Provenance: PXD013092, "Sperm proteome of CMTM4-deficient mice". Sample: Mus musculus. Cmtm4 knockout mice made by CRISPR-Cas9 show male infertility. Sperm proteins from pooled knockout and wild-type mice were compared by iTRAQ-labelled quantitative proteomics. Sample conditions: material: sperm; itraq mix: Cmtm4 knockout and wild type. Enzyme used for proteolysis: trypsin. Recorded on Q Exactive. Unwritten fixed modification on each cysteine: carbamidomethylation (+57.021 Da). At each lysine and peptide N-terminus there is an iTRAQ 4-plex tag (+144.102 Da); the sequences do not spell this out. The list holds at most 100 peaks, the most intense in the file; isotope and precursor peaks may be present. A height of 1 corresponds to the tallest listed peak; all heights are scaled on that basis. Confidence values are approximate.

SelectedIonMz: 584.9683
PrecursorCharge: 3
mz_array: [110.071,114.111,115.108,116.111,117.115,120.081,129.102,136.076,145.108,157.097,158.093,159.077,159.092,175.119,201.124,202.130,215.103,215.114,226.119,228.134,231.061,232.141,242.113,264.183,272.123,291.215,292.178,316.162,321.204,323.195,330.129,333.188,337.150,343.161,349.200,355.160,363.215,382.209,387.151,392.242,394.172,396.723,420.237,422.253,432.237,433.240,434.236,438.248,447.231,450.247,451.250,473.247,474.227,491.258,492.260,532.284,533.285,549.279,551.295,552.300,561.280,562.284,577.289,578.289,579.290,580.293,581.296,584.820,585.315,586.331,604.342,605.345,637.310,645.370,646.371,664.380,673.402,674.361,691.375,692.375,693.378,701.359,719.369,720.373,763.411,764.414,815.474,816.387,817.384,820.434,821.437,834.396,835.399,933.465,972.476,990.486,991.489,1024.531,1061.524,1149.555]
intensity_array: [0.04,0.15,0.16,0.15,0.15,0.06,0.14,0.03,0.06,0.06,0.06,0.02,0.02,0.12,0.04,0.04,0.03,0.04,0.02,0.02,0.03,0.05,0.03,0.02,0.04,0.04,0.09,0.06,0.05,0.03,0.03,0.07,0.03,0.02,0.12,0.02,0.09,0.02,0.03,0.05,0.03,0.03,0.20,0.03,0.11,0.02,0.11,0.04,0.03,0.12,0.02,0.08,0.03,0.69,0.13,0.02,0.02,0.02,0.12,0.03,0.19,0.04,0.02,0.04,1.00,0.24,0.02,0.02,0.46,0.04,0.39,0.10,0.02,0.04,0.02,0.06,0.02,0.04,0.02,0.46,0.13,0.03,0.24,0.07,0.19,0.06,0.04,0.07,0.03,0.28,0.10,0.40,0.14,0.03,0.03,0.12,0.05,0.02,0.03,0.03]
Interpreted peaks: 175.119 = y1 +R, 232.141 = y2 +G, 333.188 = y3 +T, 434.236 = y4 +T, 491.258 = y5 +G, 604.342 = y6 +L, 719.369 = y7 +D, 834.396 = y8 +D, 933.465 = y9 +V, 990.486 = y10 +G, 1061.524 = y11 +A, 292.178 = b1 +F, 363.215 = b2 +A, 450.247 = b3 +S, 579.290 = b4 +E, 692.375 = b5 +I, 763.411 = b6 +A, 820.434 = b7 +G, 1149.555 = b10 +VDD, 158.093 = y1-NH3, 215.114 = y2-NH3, 316.162 = y3-NH3, 473.247 = y5-H2O, 474.227 = y5-NH3, 701.359 = y7-H2O, 816.387 = y8-H2O, 972.476 = y10-H2O, 432.237 = b3-H2O, 561.280 = b4-H2O, 674.361 = b5-H2O, 264.183 = a1, 422.253 = a3, 551.295 = a4, 664.380 = a5, 129.102 = int GV-CO, 157.097 = int GV, 159.077 = int AS, 215.103 = int VD, 228.134 = int AGV, 231.061 = int DD, 272.123 = int GVD, 330.129 = int VDD, 343.161 = int AGVD, 387.151 = int GVDD, 120.081 = imm(F), 145.108 = tag ion, 114.111 = reporter ion, 115.108 = reporter ion, 116.111 = reporter ion, 117.115 = reporter ion, 433.240 = b3-H2O iso1, 451.250 = b3 iso1, 492.260 = y5 iso1, 552.300 = a4 iso1, 562.284 = b4-H2O iso1, 580.293 = b4 iso1, 581.296 = b4 iso2, 605.345 = y6 iso1, 693.378 = b5 iso1, 720.373 = y7 iso1, 764.414 = b6 iso1, 817.384 = y8-H2O iso1, 821.437 = b7 iso1, 835.399 = y8 iso1, 991.489 = y10 iso1
Likeliest peptide: FASEIAGVDDLGTTGR
Conf.: secure
Chemical formula: C72[13C]3H121N20[15N]O27
Calculated monoisotopic mass: 1751.8812 Da
Mass error: +1.1 ppm
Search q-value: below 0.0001
Order taken from the database: none